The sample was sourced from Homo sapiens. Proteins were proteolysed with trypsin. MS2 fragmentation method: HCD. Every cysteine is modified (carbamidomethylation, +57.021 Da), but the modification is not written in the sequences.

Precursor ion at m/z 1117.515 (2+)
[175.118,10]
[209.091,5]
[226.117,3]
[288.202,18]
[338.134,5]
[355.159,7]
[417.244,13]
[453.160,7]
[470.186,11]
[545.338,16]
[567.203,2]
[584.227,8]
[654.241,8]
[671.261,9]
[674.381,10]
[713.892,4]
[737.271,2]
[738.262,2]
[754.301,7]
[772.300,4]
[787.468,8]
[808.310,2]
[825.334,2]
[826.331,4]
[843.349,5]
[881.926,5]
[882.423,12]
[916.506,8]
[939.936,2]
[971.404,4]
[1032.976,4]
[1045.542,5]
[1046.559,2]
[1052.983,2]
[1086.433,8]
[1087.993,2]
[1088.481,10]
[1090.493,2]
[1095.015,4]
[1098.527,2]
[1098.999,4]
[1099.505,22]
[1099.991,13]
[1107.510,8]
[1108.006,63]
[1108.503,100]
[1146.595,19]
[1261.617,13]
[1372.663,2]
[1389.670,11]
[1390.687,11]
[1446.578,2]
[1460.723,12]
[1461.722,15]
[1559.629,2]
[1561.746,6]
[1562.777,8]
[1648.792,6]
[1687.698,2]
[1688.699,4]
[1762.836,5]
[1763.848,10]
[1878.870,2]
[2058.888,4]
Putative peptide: [+42.0106]-QGEDNSTAQDTEELEKEIR, 0.90
Mods: acetylation on the N-terminus; Formula: C89H144N26O41; Theoretical neutral mass: 2232.9982 Da; Share of listed intensity explained: 50%; From protein: Protein LYRIC (MTDH, Q86UE4); Protein's organism: Homo sapiens; Neutral mass: 2233.015 Da; Order taken from the database: Q1-D4
Identified fragments:
[175.118,10] <y1>
[209.091,5] <?>
[226.117,3] <?>
[288.202,18] <y2>
[338.134,5] <?>
[355.159,7] <?>
[417.244,13] <y3>
[453.160,7] <?>
[470.186,11] <?>
[545.338,16] <y4>
[567.203,2] <?>
[584.227,8] <?>
[654.241,8] <?>
[671.261,9] <?>
[674.381,10] <y5>
[713.892,4] <?>
[737.271,2] <?>
[738.262,2] <?>
[754.301,7] <?>
[772.300,4] <?>
[787.468,8] <y6>
[808.310,2] <?>
[825.334,2] <?>
[826.331,4] <?>
[843.349,5] <?>
[881.926,5] <y15++>
[882.423,12] <?>
[916.506,8] <y7>
[939.936,2] <?>
[971.404,4] <?>
[1032.976,4] <?>
[1045.542,5] <y8>
[1046.559,2] <?>
[1052.983,2] <?>
[1086.433,8] <?>
[1087.993,2] <?>
[1088.481,10] <?>
[1090.493,2] <?>
[1095.015,4] <?>
[1098.527,2] <?>
[1098.999,4] <?>
[1099.505,22] <?>
[1099.991,13] <?>
[1107.510,8] <?>
[1108.006,63] <?>
[1108.503,100] <p-H2O++>
[1146.595,19] <y9>
[1261.617,13] <y10>
[1372.663,2] <y11-NH3>
[1389.670,11] <y11>
[1390.687,11] <?>
[1446.578,2] <?>
[1460.723,12] <y12>
[1461.722,15] <y12 M+1>
[1559.629,2] <?>
[1561.746,6] <y13>
[1562.777,8] <?>
[1648.792,6] <y14>
[1687.698,2] <?>
[1688.699,4] <?>
[1762.836,5] <y15>
[1763.848,10] <y15 M+1>
[1878.870,2] <?>
[2058.888,4] <?>